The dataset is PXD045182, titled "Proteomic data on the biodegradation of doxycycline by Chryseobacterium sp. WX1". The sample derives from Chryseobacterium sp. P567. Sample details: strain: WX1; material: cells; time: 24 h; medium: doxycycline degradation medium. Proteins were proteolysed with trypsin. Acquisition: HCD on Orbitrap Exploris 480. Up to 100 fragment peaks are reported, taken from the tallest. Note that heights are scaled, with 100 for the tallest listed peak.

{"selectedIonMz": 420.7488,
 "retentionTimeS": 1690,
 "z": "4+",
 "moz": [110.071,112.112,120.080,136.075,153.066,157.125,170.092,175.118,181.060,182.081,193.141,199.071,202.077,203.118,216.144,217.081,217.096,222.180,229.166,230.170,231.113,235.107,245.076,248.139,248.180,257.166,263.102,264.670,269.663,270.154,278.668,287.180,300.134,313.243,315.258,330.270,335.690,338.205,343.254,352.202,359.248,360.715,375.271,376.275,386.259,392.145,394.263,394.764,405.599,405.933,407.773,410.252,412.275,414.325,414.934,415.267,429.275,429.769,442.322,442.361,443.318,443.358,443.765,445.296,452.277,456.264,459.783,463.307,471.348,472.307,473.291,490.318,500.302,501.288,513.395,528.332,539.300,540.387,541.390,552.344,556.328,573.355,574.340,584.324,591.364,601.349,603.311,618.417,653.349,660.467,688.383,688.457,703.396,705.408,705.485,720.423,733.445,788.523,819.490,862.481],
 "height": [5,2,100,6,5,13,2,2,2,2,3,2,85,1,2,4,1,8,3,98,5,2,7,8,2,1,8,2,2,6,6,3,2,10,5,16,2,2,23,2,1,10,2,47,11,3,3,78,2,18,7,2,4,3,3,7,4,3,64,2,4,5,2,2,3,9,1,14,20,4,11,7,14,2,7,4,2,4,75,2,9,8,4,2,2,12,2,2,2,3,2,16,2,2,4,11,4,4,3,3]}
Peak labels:
  376.275 y(1) +K[+229.1629]
  463.307 y(2) +S
  591.364 y(3) +Q
  705.408 y(4) +N
  471.348 b(2) +K[+229.1629]L
  618.417 b(3) +F
  733.445 b(4) +D
  862.481 b(5) +E
  359.248 y(1)-NH3
  445.296 y(2)-H2O
  573.355 y(3)-H2O
  574.340 y(3)-NH3
  287.180 y(3)-H2O²⁺
  688.383 y(4)-NH3
  653.349 y(9)-NH3²⁺
  330.270 a(1)
  443.358 a(2)
  392.145 internal FDE
  120.080 immonium F
  230.170 whole tag
Top candidate: K[+229.1629]LFDELNQSK[+229.1629]
How sure: 95%
Lower-ranked matches: [+229.1629]-KLFDELNQSK[+229.1629] (5%)
Too few site-determining ions to place the modification firmly.
Chemical formula: C70[13C]8H128N16[15N]2O22 | Precursor mass error: +0.1 ppm | Explained intensity: 33% | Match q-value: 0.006 | Order taken from the database: K1-L2